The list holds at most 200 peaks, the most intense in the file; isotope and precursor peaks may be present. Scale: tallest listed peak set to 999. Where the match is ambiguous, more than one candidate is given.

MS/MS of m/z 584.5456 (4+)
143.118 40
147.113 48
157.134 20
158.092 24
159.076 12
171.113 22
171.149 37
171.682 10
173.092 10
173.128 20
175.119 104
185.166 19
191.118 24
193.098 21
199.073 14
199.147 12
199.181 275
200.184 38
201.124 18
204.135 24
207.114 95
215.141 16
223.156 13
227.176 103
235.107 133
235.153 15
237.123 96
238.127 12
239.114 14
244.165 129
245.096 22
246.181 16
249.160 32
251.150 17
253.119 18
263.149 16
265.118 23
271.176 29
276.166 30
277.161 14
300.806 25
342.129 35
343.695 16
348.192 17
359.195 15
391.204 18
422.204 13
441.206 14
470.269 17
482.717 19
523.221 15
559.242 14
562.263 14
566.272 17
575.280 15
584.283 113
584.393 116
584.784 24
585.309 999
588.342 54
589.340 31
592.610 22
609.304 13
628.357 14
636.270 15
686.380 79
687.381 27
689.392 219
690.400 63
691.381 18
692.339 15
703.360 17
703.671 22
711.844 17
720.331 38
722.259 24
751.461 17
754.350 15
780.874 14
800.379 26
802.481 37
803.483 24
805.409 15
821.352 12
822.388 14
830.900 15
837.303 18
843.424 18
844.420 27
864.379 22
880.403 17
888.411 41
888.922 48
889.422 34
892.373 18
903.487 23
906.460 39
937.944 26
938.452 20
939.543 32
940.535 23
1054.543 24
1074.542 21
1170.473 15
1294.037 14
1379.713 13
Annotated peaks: y1 (175.119); y6 (588.342); y7 (689.392); y8 (802.481); y9 (939.543); y9(2+) (470.269); y10 (1054.543); y13(2+) (711.844); y15(2+) (830.900); y16(2+) (888.411); y16(3+) (592.610); y17(2+) (937.944); y19(3+) (703.671); b2 (227.176); y1-NH3 (158.092); y2-NH3 (271.176); y15-NH3(2+) (822.388); a2 (199.181); int. LYA (348.192); a2 13C (200.184); y6 13C (589.340); y7 13C (690.400); y8 13C (803.483); y17(2+) 13C (938.452)
Possible peptides:
1) LLYAVN(+0.98)THC(+57.02)HADHITGSGVLR (98%)
Molecular formula: C101H159N31O31S
Precursor error: -0.3 ppm
Intensity explained: 28%
Backbone bonds with an ion: 11 of 20
Protein's organism: Rattus norvegicus
Residues whose order the peaks leave open: Y3-A4, T7-H8, C9-A11, G16-L20

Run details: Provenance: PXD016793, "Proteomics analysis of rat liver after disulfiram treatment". The sample originates from Rattus norvegicus. Sample details: strain: Sprague-Dawley; material: liver; treatment: none (standard diet alone); dose: 0 mg/kg body weight; medium: standard diet; time: 12 weeks. Enzyme: trypsin. Fragmentation was carried out by HCD, with Q Exactive as the instrument.